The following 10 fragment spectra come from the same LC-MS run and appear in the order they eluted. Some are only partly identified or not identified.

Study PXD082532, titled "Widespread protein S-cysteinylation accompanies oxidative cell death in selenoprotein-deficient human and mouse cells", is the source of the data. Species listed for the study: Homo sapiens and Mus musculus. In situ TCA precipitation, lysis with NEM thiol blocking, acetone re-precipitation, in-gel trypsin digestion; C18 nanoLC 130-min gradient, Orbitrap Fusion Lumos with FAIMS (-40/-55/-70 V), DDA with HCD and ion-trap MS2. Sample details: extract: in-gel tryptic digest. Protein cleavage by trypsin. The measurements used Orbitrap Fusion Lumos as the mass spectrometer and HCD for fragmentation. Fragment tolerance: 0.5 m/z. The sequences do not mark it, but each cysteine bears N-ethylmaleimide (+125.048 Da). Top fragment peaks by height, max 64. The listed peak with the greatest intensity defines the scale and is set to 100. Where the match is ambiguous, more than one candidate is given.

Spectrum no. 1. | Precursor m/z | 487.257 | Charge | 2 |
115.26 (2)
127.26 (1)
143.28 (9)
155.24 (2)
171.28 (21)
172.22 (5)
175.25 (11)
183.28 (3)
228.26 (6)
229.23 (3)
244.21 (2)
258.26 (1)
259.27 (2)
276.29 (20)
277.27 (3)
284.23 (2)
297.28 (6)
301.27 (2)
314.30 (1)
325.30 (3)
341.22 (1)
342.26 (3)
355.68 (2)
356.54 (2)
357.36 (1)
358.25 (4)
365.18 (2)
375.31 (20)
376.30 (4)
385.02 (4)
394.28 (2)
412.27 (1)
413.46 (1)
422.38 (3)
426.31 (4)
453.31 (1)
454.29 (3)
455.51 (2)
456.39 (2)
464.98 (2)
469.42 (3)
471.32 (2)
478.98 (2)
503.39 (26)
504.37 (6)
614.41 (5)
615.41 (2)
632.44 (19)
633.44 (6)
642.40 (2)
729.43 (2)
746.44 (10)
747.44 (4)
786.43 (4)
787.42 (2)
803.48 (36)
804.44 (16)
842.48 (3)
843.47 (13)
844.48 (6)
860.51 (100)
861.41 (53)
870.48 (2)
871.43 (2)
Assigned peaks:
y1+ +R: 175.25
y5+: 503.39
y6+ +E: 632.44
y7+ +N: 746.44
y8+ +G: 803.48
b1+ +(ac)-K: 171.28
b2+ +G: 228.26
b3+ +N: 342.26
b4+ +E: 471.32
y6-H2O+: 614.41
y7-NH3+: 729.43
y8-NH3+: 786.43
b3-NH3+: 325.30
b4-NH3+: 454.29
a1+: 143.28
y5+ iso1: 504.37
y6+ iso1: 633.44
y7+ iso1: 747.44
y8-NH3+ iso1: 787.42
y8+ iso1: 804.44
Suggested sequence: (ac)-KGNEAVASR
Assignment confidence: favoured, 75%
Alternative assignments: K(ac)GNEAVASR - outside chance, 15%
The doubt is over which residue is modified.
Protein match: Golgi membrane protein 1 (GOLM1, Q8NBJ4)

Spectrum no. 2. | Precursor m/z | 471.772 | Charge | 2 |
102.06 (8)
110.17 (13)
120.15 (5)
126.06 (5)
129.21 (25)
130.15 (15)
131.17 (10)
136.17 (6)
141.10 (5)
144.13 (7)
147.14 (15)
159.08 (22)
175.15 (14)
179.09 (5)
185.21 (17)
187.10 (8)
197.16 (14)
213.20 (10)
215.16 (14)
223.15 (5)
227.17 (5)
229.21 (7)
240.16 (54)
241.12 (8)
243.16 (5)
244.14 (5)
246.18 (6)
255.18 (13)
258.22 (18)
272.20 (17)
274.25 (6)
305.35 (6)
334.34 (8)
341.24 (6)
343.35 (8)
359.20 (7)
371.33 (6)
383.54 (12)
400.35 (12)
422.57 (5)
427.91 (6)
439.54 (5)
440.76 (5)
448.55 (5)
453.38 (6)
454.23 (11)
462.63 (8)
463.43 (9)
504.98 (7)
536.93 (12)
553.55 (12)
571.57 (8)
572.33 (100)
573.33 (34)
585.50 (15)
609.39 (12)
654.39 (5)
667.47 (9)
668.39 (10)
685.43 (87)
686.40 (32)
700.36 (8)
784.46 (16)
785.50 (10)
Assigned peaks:
y1+ +R: 175.15
y2+ +P: 272.20
y3+ +K: 400.35
y6+ +TLA: 685.43
y6++: 343.35
b2+ +QE: 258.22
b3+ +T: 359.20
y2-NH3+: 255.18
y6-H2O+: 667.47
y6-NH3+: 668.39
b2-H2O+: 240.16
b3-H2O+: 341.24
b4-H2O+: 454.23
b6-NH3+: 654.39
y6+ iso1: 686.40
Suggested sequence: QETLAKPR
Assignment confidence: favoured, 80%

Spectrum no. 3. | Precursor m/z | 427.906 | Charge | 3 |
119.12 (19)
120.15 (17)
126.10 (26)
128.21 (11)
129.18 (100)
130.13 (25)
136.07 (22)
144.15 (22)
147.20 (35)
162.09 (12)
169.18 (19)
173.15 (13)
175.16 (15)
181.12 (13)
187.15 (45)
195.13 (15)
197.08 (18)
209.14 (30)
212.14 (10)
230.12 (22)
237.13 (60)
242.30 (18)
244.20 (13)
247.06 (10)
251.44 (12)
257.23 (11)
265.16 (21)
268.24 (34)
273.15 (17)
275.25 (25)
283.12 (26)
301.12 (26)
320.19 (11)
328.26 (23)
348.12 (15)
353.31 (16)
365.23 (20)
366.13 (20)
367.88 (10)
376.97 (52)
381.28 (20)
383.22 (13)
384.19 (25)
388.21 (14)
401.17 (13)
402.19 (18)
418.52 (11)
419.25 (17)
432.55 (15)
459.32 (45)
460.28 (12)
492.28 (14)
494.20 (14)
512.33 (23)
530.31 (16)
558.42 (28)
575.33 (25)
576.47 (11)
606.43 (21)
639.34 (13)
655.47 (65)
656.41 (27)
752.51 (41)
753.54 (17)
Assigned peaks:
y1+ +K: 147.20
y2+ +K: 275.25
y4+ +AL: 459.32
y5+ +V: 558.42
y5+++: 187.15
y6+ +P: 655.47
y7+ +P: 752.51
y7++: 376.97
b2+ +(ac)-EE: 301.12
b3+ +T: 402.19
b4+ +Q: 530.31
y1-H2O+: 129.18
y2-H2O+: 257.23
b2-H2O+: 283.12
b3-H2O+: 384.19
a2+: 273.15
y4+ iso1: 460.28
y6+ iso1: 656.41
y7+ iso1: 753.54
Suggested sequence: (ac)-EETQPPVALKK
Assignment confidence: probable, 85%
Theoretical neutral mass: 1280.6976 Da

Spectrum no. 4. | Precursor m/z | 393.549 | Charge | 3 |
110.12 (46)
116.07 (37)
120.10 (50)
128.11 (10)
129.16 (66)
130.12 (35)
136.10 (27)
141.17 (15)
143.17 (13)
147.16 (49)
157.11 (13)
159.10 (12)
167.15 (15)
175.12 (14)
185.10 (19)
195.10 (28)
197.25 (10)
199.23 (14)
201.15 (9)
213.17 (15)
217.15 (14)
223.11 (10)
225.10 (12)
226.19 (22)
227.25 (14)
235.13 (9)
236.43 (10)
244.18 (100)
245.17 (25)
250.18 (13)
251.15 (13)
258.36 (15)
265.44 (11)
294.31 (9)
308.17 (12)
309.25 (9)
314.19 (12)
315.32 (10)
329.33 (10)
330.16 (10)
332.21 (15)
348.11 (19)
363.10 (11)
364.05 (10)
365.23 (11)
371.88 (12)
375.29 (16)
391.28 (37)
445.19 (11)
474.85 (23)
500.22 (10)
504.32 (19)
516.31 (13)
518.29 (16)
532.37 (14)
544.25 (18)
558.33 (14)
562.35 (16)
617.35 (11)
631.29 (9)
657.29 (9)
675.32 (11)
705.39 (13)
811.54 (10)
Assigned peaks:
y1+ +K: 147.16
y2+ +P: 244.18
y3+ +F: 391.28
y4+ +I: 504.32
y5+ +L: 617.35
y7+ +GH: 811.54
y8++ +H: 474.85
y9++ +S: 518.29
b5+: 562.35
b6+ +L: 675.32
y1-H2O+: 129.16
b5-H2O+: 544.25
a1+: 116.07
b2-H2O+ or b4++: 213.17
y2-H2O+ or b6+++: 226.19
immonium H: 110.12
immonium F: 120.10
Suggested sequence: (ac)-TSHGHLIFPK
Assignment confidence: probable, 85%
Theoretical neutral mass: 1177.6244 Da; Protein match: Integrin alpha-2 (ITGA2, P17301)

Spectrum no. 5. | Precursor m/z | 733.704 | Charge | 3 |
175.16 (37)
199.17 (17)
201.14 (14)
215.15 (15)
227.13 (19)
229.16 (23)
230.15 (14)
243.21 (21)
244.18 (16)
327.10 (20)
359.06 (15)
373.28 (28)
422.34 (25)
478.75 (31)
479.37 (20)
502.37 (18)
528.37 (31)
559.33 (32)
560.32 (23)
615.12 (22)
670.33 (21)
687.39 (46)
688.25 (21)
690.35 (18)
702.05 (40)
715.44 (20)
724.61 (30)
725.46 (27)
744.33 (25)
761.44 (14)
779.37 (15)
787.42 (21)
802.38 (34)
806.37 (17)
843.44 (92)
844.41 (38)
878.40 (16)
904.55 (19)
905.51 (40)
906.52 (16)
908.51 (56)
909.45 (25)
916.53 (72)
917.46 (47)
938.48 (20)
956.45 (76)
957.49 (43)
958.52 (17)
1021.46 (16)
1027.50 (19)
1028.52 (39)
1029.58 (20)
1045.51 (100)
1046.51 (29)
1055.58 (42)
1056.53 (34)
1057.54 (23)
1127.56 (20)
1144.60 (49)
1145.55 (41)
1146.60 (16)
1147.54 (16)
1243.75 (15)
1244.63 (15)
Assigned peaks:
y1+ +R: 175.16
y3+ +VV: 373.28
y4+ +E: 502.37
y5+ +G: 559.33
y6+ +Q: 687.39
y7+ +D: 802.38
y8+ +N: 916.53
y9+ +E: 1045.51
y10+ +V: 1144.60
y11+ +V: 1243.75
b6+: 744.33
b7+ +V: 843.44
b7++: 422.34
b8+ +L: 956.45
b8++: 478.75
b9+ +V: 1055.58
b9++: 528.37
y10-NH3+: 1127.56
b8-H2O+: 938.48
b12-H2O++: 690.35
y6+ iso1: 688.25
b7+ iso1: 844.41
y8+ iso1: 917.46
b8+ iso1: 957.49
y9+ iso1: 1046.51
b9+ iso1: 1056.53
y10+ iso1: 1145.55
Suggested sequence: (ac)-M(ox)AKPEEVLVVENDQGEVVR
Assignment confidence: probable, 90%
Theoretical neutral mass: 2198.0889 Da

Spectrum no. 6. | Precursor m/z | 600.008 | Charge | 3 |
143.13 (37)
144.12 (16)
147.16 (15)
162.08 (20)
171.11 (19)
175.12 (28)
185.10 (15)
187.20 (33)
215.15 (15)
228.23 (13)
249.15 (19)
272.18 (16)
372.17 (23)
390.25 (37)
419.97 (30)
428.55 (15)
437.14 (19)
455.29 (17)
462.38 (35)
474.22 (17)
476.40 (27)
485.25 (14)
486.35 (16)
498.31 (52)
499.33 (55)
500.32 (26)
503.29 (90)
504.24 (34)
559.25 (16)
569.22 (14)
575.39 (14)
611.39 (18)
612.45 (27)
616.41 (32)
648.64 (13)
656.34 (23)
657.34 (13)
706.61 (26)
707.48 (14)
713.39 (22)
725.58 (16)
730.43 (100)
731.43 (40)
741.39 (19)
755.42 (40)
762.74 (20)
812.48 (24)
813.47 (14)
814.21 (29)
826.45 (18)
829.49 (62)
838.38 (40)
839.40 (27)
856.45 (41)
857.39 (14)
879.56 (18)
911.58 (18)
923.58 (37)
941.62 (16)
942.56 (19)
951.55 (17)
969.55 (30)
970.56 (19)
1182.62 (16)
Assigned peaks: no assignments
Suggested sequence: not identified

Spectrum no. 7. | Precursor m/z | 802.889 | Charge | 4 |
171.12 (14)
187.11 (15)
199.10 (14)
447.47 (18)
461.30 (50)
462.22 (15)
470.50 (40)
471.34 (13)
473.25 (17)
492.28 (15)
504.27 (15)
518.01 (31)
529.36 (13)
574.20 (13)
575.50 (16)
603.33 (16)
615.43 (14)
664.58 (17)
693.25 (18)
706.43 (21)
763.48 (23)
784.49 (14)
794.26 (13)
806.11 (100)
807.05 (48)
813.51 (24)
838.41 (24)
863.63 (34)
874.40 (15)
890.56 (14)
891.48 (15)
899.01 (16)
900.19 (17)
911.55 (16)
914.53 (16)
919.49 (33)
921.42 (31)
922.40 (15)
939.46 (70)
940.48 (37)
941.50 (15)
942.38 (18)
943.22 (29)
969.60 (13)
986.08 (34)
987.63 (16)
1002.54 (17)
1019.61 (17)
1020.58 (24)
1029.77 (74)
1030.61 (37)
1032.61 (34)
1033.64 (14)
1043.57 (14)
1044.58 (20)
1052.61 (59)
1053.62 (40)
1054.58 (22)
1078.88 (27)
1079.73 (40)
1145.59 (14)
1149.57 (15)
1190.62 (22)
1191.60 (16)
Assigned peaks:
y4+: 603.33
y6+ +PI: 813.51
y7+ +T: 914.53
y8+ +E: 1043.57
y9+ +F: 1190.62
y10++ +H: 664.58
y13++ +PEG: 806.11
y14++ +D: 863.63
y15++ +A: 899.01
y16++ +S: 942.38
y17++ +S: 986.08
y18++ +S: 1029.77
b1+ +(ac)-R: 199.10
b7+: 838.41
b8+ +T: 939.46
b8++: 470.50
b9+ +L: 1052.61
b8-H2O+: 921.42
a1+: 171.12
b8+ iso1: 940.48
b9+ iso1: 1053.62
y9+ iso1: 1191.60
Suggested sequence: (ac)-RFSFSGNTLVSSSADPEGHFETPIWIER
Assignment confidence: outside chance, 35%

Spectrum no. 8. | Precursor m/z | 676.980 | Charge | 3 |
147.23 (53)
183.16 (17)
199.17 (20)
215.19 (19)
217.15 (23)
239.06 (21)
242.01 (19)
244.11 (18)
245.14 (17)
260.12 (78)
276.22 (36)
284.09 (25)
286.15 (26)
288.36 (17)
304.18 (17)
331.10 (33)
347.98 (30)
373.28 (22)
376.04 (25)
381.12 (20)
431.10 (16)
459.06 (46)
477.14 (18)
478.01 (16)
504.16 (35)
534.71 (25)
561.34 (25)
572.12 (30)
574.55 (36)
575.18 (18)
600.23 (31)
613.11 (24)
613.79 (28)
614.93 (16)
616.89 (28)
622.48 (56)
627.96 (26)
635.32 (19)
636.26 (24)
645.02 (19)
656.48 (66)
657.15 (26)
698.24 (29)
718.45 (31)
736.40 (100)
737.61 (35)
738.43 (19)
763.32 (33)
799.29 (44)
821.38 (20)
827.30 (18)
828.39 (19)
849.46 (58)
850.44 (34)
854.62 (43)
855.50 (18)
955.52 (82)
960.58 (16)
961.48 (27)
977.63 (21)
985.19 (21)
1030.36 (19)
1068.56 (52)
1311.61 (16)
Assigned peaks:
y4+: 561.34
y5+ +H: 698.24
y6+ +E: 827.30
y7+ +Q: 955.52
y8+ +L: 1068.56
y8++: 534.71
y9++ +W: 627.96
y10+ +G: 1311.61
y10++: 656.48
y12++ +TL: 763.32
y13++ +A: 799.29
b2+ +(ac)-NF: 304.18
b4+ +EA: 504.16
b6+ +TL: 718.45
b8+ +GW: 961.48
y2-H2O+: 244.11
b2-H2O+: 286.15
a2+: 276.22
Suggested sequence: (ac)-NFEATLGWLQEHACSR
Assignment confidence: favoured, 80%

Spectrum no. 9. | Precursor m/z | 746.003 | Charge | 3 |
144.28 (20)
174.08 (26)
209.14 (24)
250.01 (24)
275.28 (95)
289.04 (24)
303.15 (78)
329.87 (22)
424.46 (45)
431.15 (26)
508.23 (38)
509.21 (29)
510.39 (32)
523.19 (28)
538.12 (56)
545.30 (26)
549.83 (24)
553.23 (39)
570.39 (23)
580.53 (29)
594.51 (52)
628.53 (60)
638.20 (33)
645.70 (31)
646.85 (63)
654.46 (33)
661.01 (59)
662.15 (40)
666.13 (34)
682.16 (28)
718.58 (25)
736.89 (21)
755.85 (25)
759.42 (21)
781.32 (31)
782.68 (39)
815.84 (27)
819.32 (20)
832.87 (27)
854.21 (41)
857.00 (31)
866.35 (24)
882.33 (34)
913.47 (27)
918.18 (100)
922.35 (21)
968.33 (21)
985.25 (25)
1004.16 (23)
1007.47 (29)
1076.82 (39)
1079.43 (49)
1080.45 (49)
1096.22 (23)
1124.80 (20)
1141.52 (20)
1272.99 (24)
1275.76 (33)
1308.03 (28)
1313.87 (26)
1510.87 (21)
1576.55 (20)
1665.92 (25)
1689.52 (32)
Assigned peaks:
y3+ +YNK: 424.46
y4+ +E: 553.23
y8+: 1079.43
y12++: 832.87
y14++ +GI: 918.18
y15+++ +V: 645.70
b1+ +(+26)-M(ox): 174.08
b2+ +E: 303.15
b8++: 523.19
y11-H2O++: 759.42
b9-H2O++: 570.39
a2+: 275.28
a4+: 431.15
Suggested sequence: (+26)-M(ox)EVGIEDCLHIEFEYNK
Assignment confidence: uncertain, 40%

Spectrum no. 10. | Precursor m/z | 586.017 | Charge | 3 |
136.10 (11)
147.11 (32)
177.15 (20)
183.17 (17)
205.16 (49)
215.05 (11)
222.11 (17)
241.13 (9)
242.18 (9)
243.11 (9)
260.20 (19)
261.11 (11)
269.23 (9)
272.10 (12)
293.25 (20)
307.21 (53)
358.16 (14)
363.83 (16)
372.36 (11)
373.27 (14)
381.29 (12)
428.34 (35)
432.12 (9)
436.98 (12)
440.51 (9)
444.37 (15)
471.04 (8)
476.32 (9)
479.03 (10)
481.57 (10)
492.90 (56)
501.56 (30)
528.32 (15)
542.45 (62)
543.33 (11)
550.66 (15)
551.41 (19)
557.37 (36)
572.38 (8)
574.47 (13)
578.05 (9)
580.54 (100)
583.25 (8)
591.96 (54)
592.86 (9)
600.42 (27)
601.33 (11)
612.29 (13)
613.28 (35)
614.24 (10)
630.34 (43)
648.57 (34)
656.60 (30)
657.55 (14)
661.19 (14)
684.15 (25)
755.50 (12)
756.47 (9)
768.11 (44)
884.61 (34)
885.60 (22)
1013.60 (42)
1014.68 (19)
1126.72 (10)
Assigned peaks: no assignments
Suggested sequence: no confident match